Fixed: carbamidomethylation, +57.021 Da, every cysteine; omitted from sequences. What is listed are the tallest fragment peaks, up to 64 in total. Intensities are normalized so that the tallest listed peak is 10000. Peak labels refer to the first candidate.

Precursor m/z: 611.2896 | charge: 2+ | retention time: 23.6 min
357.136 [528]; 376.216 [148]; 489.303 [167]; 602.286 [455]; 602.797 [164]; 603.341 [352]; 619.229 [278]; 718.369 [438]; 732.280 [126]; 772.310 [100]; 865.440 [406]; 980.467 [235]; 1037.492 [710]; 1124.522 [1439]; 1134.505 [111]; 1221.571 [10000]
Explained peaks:
ion	m/z
b4	357.136
y4	376.216
y5	489.303
parent-H2O 2+	602.286
y6	603.341
b6	619.229
y7	718.369
y8	865.440
y9	980.467
y10	1037.492
y11	1124.522
parent	1221.571
Candidates, best first: {"PSGDFDNLGATK": 0.99}
Modifications: none
Molecular formula: C52H80N14O20
Calculated monoisotopic mass: 1220.5673 Da
Precursor error: -2.2 ppm
Backbone bonds with an ion: 8 of 11
Organism: Caulobacter vibrioides
Precursor neutral mass: 1220.565 Da

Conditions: organism=Caulobacter vibrioides NA1000. Periplasmic/OM extraction with Zwittergent, FASP digestion with trypsin or trypsin/Glu-C, nanoElute C18 column, timsTOF Pro PASEF, Mascot search. The sample: strain: NA1000; medium: PYE. Proteins were subjected to digestion with trypsin. The data come from timsTOF Pro.